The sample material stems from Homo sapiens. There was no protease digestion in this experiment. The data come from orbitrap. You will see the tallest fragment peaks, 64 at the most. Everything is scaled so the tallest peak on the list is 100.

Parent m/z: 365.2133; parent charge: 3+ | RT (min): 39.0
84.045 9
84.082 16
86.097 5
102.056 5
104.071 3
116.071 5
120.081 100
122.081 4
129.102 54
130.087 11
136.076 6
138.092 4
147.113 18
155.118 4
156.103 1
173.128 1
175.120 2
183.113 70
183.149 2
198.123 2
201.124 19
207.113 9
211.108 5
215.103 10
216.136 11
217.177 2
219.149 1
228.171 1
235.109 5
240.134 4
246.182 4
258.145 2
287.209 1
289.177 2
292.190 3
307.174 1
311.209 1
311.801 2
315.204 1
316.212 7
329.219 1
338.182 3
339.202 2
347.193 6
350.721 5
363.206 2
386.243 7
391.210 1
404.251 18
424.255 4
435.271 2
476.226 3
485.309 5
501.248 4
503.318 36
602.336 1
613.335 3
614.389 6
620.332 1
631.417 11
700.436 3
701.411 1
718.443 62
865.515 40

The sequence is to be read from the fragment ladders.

With m/z 365.2133 and charge 3+, the precursor has a neutral mass of 1092.618 Da.

y series | from C-terminus | start H2O + H+ (19.018):
y1 147.113: +128.095 = K
y2 246.182: +99.069 = V
y4 404.251: +158.069 = a gap that fits A + S, or G + T (order open)
y5 503.318: +99.067 = V
y6 631.417: +128.099 = K
y7 718.443: +87.026 = S
y8 865.515: +147.072 = F
Mass difference, last y ion to MH+: 228.11 = a gap that fits D + L/I, or E + V, or M + P (order open)

Together the steps give [gap 228.11]FSKV[gap 158.069]VK, with each open stretch written as its mass.

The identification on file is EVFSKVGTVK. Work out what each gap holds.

228.11 Da is EV, whose residues add up to 228.111.
158.069 Da is GT, whose residues add up to 158.069.
The peptide's calculated mass is 1092.618 Da.

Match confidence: 99%
Annotation: 84.045 imm E-H2O | 84.082 imm K-NH3 | 102.056 a1 | 120.081 imm F | 129.102 y1-H2O | 130.087 y1-NH3 | 147.113 y1 | 198.123 internal SK-H2O | 201.124 a2 | 207.113 internal FS-CO | 211.108 b2-H2O | 216.136 internal SK | 228.171 y2-H2O | 235.109 internal FS | 240.134 internal VGT-H2O | 246.182 y2 | 258.145 internal VGT | 289.177 y8^3 | 315.204 internal SKV | 316.212 y6^2 | 329.219 y3-H2O | 350.721 y7-H2O^2 | 363.206 internal FSK | 386.243 y4-H2O | 404.251 y4 | 424.255 y8-H2O^2 | 485.309 y5-H2O | 503.318 y5 | 614.389 y6-NH3 | 631.417 y6 | 700.436 y7-H2O | 718.443 y7 | 865.515 y8